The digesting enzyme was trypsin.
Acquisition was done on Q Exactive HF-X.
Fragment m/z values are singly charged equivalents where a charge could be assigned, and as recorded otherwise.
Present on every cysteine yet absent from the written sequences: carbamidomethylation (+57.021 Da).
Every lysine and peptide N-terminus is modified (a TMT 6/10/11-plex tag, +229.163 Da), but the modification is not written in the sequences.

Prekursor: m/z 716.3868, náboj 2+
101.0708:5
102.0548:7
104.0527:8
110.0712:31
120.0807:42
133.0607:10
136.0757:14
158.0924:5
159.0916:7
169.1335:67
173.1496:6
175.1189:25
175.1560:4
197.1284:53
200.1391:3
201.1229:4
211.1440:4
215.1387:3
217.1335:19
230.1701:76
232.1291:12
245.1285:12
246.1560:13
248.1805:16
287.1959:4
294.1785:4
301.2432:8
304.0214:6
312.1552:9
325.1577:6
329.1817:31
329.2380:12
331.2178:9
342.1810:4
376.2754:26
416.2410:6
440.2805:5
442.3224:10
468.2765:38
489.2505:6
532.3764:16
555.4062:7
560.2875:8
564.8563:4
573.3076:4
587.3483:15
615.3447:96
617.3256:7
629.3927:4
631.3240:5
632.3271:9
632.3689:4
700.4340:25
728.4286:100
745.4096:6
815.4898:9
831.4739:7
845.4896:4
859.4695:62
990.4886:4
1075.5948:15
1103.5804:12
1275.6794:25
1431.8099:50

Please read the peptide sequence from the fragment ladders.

Precursor (2+) at m/z 716.3868: neutral mass 1430.759 Da.

y series, C-terminal end first, starting from the mass of water plus a proton (19.018):
y1 133.0607: +114.0429 = N
y2 232.1291: +99.0684 = V
y3 329.1817: +97.0526 = P
y5 573.3076: +244.1259 = tentatively F + P, or L/I + M, order unknown
Interval from the last y ion to the full peptide (MH+): 858.46 = a gap of unknown composition

b series, N-terminal end first, starting from the mass of a proton (1.007):
b1 331.2178: +330.2105 = T with the terminal +229.16
b2 468.2765: +137.0587 = H
b3 615.3447: +147.0682 = F
b4 728.4286: +113.0839 = L/I
b5 859.4695: +131.0409 = M
b7 1103.5804: +244.1109 = tentatively F + P, or L/I + M, order unknown
From the last b ion to the whole peptide (MH+ - H2O): 310.18 = a gap of unknown composition

So far the sequence reads THFLM[244.1109]PVN, with masses in place of the unread parts. L is written for L/I.

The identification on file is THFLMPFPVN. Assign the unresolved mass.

244.1109: PF, 244.121 by calculation
Calculated mass 1430.758 Da; observed 1430.759 Da.

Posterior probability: 99%
Explained peaks: 728.4286: b4+; 615.3447: b3+; 230.1701: whole tag; 169.1335: PV-CO internal; 859.4695: b5+; 197.1284: PV internal; 120.0807: Imm-F; 468.2765: b2+; 329.1817: y3+; 110.0712: Imm-H; 700.4340: a4+; 217.1335: PF-CO internal; 1075.5948: a7+; 587.3483: a3+; 1103.5804: b7+; 245.1285: PF internal; 232.1291: y2+; 133.0607: y1+; 331.2178: b1+; 312.1552: y3-NH3+; 104.0527: Imm-M; 831.4739: a5+; 489.2505: FLMP internal; 440.2805: a2+; 342.1810: PFP internal; 573.3076: y5+